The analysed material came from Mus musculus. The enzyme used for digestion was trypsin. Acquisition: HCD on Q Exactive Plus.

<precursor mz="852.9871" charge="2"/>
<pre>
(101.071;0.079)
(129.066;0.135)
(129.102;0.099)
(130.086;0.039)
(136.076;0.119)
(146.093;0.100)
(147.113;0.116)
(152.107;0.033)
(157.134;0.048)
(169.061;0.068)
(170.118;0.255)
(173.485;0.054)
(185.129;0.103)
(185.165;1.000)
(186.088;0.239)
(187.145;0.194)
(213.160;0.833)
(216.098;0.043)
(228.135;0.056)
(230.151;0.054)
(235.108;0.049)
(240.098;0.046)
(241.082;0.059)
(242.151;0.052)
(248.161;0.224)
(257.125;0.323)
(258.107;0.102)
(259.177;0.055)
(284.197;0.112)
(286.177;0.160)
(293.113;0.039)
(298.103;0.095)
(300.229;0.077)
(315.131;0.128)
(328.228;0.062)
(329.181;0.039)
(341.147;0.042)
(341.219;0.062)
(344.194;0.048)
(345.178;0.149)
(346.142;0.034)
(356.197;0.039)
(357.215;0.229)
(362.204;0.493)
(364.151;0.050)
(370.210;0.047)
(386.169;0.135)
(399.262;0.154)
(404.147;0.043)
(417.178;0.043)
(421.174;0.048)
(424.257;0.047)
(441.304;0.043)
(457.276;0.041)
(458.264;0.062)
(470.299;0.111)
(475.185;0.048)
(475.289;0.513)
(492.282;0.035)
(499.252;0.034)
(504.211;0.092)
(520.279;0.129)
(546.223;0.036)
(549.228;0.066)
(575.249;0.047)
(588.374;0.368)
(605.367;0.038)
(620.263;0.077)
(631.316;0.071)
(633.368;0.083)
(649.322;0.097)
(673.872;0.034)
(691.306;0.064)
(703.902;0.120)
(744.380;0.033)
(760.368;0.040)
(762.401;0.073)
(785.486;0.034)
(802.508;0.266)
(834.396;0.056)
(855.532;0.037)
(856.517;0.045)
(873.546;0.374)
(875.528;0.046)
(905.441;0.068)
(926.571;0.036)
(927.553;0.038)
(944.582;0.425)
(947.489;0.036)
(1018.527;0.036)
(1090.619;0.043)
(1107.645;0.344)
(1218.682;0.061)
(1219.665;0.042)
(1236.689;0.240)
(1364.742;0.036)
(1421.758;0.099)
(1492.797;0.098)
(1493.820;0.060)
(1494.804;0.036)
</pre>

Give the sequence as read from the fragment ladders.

Precursor m/z 852.9871 at 2+ works out to 1703.960 Da neutral mass.

y series from the C-terminal end, starting value H2O + H+ (19.018):
y1 147.113: +128.095 = K
y2 248.161: +101.048 = T
y3 362.204: +114.043 = N
y4 475.289: +113.085 = L/I
y5 588.374: +113.085 = L/I
y ion 802.508: +214.134 = possibly L/I + T
y ion 873.546: +71.038 = A
y ion 944.582: +71.036 = A
y ion 1107.645: +163.063 = Y
y ion 1236.689: +129.044 = E
y ion 1364.742: +128.053 = Q
y ion 1421.758: +57.016 = G
y ion 1492.797: +71.039 = A
From the final y ion to the full peptide (MH+): 212.17 = possibly L/I + V

b series (read from the N-terminus; start 1.007, a proton):
b2 213.160: +212.153 = possibly L/I + V
b3 284.197: +71.037 = A
b4 341.219: +57.022 = G

Sequence with mass gaps: [gap 212.153]AGQEYAA[gap 214.134]LLNTK. L is written for L/I.

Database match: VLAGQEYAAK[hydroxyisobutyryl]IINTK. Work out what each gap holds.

212.153 = VL (calculated 212.152)
214.134 = K[hydroxyisobutyryl] (calculated 214.132)
The whole peptide comes to 1703.946 Da, against 1703.960 measured.

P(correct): 0.90
Peaks accounted for: 147.113: y1, 248.161: y2, 362.204: y3, 475.289: y4, 588.374: y5, 802.508: y6, 873.546: y7, 944.582: y8, 1107.645: y9, 1236.689: y10, 1364.742: y11, 1421.758: y12, 1492.797: y13, 213.160: b2, 284.197: b3, 341.219: b4, 129.102: y1-H2O, 130.086: y1-NH3, 230.151: y2-H2O, 344.194: y3-H2O, 345.178: y3-NH3, 457.276: y4-H2O, 458.264: y4-NH3, 785.486: y6-NH3, 855.532: y7-H2O, 856.517: y7-NH3, 926.571: y8-H2O, 927.553: y8-NH3, 1090.619: y9-NH3, 1218.682: y10-H2O, 1219.665: y10-NH3, 673.872: y11-H2O++, 185.165: a2, 129.066: internal AG, 157.134: internal LA-CO, 185.129: internal LA, 186.088: internal GQ, 216.098: internal NT, 228.135: internal IN, 235.108: internal YA, 240.098: internal QE-H2O, 242.151: internal LAG, 257.125: internal AGQ, 258.107: internal QE, 286.177: internal AK[hydroxyisobutyryl], 293.113: internal EY, 315.131: internal GQE, 329.181: internal INT, 346.142: internal EYA-H2O, 357.215: internal AAK[hydroxyisobutyryl], 364.151: internal EYA, 370.210: internal LAGQ, 386.169: internal AGQE, 399.262: internal AK[hydroxyisobutyryl]I, 421.174: internal QEY, 470.299: internal AAK[hydroxyisobutyryl]I, 520.279: internal YAAK[hydroxyisobutyryl], 101.071: imm(Q), 136.076: imm(Y)